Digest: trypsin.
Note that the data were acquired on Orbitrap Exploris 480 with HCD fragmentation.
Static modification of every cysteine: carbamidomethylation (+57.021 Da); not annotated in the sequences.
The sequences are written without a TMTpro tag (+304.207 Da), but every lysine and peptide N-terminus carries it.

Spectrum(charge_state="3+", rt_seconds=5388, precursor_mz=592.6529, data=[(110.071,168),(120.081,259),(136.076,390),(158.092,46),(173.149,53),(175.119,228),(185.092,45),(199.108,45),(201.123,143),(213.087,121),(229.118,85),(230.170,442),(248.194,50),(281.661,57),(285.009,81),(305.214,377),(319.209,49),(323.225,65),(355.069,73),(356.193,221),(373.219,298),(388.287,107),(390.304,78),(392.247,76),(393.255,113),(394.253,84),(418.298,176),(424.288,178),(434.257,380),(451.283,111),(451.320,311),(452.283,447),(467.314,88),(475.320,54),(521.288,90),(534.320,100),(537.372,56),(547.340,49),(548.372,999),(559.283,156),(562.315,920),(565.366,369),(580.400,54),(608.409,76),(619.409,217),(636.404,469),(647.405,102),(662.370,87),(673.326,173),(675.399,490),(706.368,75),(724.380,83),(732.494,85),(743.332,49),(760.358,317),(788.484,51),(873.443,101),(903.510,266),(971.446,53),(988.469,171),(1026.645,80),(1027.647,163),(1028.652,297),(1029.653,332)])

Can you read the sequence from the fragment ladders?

The 3+ precursor at m/z 592.6529 corresponds to a neutral mass of 1774.937 Da.

For the y series, read from the C-terminus and start from water plus a proton (19.018):
y1 175.119: +156.101 = R
y3 373.219: +198.100 = perhaps P + T (order unknown)
y ion 559.283: +186.064 = perhaps W, or A + D, or E + G (order unknown)
y ion 673.326: +114.043 = N
y ion 760.358: +87.032 = S
y ion 873.443: +113.085 = L/I
y ion 988.469: +115.026 = D
MH+ minus the last y ion: 787.48 = an unread stretch

Beginning at a proton (1.007), read the b ions from the N-terminus:
b1 434.257: +433.250 = E with the terminal +304.21
b2 562.315: +128.058 = Q
b3 675.399: +113.084 = L/I
b4 788.484: +113.085 = L/I
b5 903.510: +115.026 = D

Putting the steps together: EQLLDLSN[gap 186.064][gap 198.100]R. This is not a full sequence. L stands for leucine or isoleucine, which have the same mass.

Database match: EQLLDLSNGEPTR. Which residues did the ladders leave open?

The gap of 186.064 is GE, calculated 186.064.
The gap of 198.100 is PT, calculated 198.100.
Total: 1774.939 Da calculated, 1774.937 Da from the precursor.

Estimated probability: 99%
Explained peaks: 158.09 = y1-NH3, 175.12 = y1, 305.21 = intact tag, 356.19 = y3-NH3, 373.22 = y3, 434.26 = b1, 534.32 = a2, 559.28 = y5, 562.32 = b2, 647.41 = a3, 673.33 = y6, 675.40 = b3, 743.33 = y7-NH3, 760.36 = y7, 788.48 = b4, 873.44 = y8, 903.51 = b5, 971.45 = y9-NH3, 988.47 = y9